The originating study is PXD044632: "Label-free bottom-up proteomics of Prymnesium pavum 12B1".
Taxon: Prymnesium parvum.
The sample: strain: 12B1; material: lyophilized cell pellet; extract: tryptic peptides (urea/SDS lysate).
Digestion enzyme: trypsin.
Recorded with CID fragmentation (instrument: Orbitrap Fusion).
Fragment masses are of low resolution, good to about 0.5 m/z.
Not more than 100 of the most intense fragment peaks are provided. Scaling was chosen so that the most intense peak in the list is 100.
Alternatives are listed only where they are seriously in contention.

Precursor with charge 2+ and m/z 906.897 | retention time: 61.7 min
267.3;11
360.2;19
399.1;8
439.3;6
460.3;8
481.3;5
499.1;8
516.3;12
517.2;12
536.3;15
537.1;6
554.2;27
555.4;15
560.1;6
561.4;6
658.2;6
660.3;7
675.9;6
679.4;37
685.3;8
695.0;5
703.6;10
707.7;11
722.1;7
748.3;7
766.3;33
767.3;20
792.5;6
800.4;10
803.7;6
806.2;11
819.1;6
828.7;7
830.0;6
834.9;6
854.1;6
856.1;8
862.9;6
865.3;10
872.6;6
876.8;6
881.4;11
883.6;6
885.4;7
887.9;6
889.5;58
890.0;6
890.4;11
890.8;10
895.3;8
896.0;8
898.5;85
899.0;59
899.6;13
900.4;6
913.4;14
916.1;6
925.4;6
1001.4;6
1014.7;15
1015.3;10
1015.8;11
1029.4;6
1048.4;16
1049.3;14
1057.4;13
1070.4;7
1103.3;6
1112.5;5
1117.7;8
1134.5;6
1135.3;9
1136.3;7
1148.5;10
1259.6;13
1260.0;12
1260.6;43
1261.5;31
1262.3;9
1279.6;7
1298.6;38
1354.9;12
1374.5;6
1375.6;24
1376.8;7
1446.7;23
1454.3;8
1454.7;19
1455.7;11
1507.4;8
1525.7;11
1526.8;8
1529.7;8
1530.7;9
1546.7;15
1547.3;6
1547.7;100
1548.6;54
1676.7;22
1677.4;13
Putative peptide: HETADMNTFSYGVANR (confidence 0.99)
Monoisotopic mass: 1811.7897 Da; Explained intensity: 18%; Bonds covered: 9 of 15; Protein: Glutamine synthetase (AB1Y20_018970, A0AB34JR10); Observed mass: 1811.779 Da; Order taken from the database: H1-E2, T3-A4, N7-T8, G12-V13, A14-R16
Assignments: 679.4 [y6]; 766.3 [y7]; 554.2 [b5]; 767.3 [y7 isotope]; 360.2 [y3]; 536.3 [b5-H2O]; 1546.7 [y14]; 913.4 [y8]; 1259.6 [y11]; 516.3 [y5]; 1530.7 [y14-NH3 isotope]; 1529.7 [y14-NH3]; 685.3 [b6]; 748.3 [y7-H2O]; 1374.5 [y12]; 900.4 [b8]; 1134.5 [b10]; 1029.4 [b9-H2O]